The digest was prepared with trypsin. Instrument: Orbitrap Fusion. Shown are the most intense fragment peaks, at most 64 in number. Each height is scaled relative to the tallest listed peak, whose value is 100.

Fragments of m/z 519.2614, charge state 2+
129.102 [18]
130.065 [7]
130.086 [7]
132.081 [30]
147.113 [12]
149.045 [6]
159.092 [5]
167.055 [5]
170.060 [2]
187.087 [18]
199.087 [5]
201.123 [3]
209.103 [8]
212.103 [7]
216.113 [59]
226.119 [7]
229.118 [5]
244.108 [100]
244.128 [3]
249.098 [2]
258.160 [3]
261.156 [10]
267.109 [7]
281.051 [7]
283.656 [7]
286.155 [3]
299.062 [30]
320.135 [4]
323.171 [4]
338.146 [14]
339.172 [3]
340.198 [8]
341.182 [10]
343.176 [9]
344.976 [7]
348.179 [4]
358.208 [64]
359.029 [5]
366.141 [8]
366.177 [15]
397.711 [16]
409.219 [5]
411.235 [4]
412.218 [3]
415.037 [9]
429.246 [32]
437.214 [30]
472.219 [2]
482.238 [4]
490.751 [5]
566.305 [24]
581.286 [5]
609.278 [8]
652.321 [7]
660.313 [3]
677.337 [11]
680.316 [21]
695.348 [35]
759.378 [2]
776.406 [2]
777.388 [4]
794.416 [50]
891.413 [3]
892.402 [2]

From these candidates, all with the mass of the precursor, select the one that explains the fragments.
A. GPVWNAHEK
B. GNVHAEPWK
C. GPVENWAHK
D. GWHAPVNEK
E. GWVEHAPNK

E; GWVEHAPNK. Looking at matched b and y ions, we get 3 for A, 3 for B, 3 for C, 6 for D and 17 for E.

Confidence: 0.99
Fragment annotation:
b2	244.108
y3	358.208
a2	216.113
y7	794.416
y6	695.348
y4	429.246
int. VEHA	437.214
y5	566.305
b6	680.316
y1-H2O	129.102
y7^2	397.711
int. VEH	366.177
int. EHA	338.146
y1	147.113
y6-H2O	677.337
y2	261.156
y3-NH3	341.182
b3	343.176
b5	609.278
y3-H2O	340.198
int. HA	209.103
int. PN	212.103
y1-NH3	130.086
int. EH	267.109
y5^2	283.656
a6	652.321
a5	581.286
int. VE	229.118
immonium W	159.092
y8^2	490.751
y7-NH3	777.388
y4-H2O	411.235
y6^2	348.179
y8-NH3^2	482.238
int. EHA-H2O	320.135
b8	891.413
int. WV-CO	258.160
int. VE-CO	201.123
y6-H2O^2	339.172
y2-NH3	244.128
y4-NH3	412.218
int. WV	286.155
int. EH-H2O	249.098
b4	472.219
y7-H2O	776.406